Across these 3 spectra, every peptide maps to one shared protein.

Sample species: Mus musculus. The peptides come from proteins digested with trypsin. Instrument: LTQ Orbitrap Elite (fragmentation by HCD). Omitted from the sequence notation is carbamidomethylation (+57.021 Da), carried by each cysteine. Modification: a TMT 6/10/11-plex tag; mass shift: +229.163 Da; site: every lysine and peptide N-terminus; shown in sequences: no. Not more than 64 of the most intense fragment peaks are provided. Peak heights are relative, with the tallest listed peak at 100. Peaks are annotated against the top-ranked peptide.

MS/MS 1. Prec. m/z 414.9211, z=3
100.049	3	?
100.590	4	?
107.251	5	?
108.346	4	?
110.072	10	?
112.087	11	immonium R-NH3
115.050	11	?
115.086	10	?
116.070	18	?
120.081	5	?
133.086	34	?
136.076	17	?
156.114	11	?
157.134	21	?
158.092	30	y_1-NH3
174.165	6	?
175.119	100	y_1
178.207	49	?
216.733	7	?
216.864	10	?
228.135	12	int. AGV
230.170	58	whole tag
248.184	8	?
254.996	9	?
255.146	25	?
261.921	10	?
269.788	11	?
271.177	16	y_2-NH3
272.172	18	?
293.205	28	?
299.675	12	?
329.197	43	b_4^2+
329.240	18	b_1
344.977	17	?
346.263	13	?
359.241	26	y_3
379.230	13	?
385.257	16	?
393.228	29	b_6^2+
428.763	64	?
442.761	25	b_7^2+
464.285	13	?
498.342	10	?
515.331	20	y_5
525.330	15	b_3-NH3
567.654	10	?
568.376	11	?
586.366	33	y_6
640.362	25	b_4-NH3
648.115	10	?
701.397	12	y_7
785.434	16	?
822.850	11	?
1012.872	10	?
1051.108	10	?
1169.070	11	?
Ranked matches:
1. VRGDAGVALR: secure

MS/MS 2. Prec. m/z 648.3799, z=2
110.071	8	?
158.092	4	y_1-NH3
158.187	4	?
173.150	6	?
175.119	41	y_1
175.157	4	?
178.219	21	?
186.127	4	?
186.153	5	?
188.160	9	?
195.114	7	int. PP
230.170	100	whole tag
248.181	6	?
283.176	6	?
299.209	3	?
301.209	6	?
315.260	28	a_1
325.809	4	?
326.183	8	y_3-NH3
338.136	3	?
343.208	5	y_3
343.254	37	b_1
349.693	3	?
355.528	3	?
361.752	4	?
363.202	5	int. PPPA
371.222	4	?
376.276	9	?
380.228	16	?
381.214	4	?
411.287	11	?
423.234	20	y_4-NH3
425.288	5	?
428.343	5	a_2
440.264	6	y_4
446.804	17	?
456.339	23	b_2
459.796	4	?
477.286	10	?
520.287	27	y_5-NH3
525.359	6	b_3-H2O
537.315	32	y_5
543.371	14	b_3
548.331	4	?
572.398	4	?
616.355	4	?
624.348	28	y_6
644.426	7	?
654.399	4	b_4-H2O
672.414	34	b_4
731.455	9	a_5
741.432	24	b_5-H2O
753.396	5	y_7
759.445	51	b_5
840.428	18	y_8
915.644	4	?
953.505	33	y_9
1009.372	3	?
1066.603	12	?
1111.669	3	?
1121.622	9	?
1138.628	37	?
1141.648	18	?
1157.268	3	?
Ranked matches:
1. ILSESPPPAR: secure

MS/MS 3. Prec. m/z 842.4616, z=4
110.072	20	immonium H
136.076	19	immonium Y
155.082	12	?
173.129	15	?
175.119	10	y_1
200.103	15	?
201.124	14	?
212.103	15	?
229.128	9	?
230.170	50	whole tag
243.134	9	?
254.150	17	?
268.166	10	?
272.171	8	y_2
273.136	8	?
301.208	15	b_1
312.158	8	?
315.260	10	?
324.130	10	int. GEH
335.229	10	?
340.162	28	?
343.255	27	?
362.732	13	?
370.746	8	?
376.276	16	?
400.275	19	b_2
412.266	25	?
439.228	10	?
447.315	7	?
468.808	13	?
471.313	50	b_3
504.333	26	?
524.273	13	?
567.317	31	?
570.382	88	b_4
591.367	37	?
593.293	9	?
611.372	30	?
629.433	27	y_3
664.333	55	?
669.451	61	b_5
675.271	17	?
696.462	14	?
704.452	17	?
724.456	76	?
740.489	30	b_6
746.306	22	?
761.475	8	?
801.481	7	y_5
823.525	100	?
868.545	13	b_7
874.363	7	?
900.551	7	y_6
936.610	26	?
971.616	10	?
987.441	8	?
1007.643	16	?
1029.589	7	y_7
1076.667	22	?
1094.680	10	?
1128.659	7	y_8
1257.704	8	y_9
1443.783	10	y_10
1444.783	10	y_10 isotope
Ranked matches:
1. AVAVVAQQLLSQGEHYWEVEVGDKPR: secure

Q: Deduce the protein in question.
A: Tripartite motif-containing protein 72 (Trim72, Q1XH17).

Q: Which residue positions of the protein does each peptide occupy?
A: VRGDAGVALR (197-206), ILSESPPPAR (251-260), AVAVVAQQLLSQGEHYWEVEVGDKPR (331-356).

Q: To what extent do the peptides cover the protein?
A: In residues: 46 of 477, or 10%.